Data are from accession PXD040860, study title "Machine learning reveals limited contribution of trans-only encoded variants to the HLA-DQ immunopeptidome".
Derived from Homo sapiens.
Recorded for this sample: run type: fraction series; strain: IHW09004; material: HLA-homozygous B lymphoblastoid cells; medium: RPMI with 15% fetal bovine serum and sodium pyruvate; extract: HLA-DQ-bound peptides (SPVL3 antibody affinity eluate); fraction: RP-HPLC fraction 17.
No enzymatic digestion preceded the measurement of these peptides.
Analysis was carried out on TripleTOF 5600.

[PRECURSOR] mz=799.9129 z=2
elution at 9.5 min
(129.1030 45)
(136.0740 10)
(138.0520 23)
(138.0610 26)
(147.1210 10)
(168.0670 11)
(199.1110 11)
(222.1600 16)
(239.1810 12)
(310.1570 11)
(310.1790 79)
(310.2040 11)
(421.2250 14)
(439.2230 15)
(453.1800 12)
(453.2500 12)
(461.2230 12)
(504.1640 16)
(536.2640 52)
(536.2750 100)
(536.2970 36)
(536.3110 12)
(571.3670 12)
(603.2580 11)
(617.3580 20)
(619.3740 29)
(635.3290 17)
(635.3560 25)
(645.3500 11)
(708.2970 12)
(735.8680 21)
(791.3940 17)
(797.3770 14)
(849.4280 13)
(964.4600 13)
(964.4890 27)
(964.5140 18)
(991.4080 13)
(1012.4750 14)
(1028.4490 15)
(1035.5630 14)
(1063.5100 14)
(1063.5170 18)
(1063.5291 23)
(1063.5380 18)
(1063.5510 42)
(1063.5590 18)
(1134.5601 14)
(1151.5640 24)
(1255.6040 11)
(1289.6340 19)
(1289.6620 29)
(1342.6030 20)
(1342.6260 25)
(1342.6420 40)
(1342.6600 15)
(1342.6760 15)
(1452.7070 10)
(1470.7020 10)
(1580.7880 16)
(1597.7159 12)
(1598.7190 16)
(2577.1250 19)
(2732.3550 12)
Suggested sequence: KKSVQYDDVPEYK (99%)
Elemental formula: C72H111N17O24
Calculated monoisotopic mass: 1597.7988 Da
Precursor mass error: +7.8 ppm
Backbone bonds with an ion: 10 of 12
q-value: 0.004
Organism: Homo sapiens
Neutral mass: 1597.811 Da
Stretches of unproven order: V4-Q5, Y6-D7
What each peak is: 310.18 (y2), 439.22 (y3), 536.28 (y4), 635.33 (y5), 1028.45 (y8), 1255.60 (y10), 1342.63 (y11), 1470.70 (y12), 735.87 (y12++), 571.37 (b5), 849.43 (b7), 964.46 (b8), 1063.54 (b9), 1289.63 (b11), 1452.71 (b12), 129.10 (y1-H2O), 421.23 (y3-H2O), 239.18 (b2-H2O), 1035.56 (a9), 791.39 (prec-NH3++), 136.07 (Y immonium)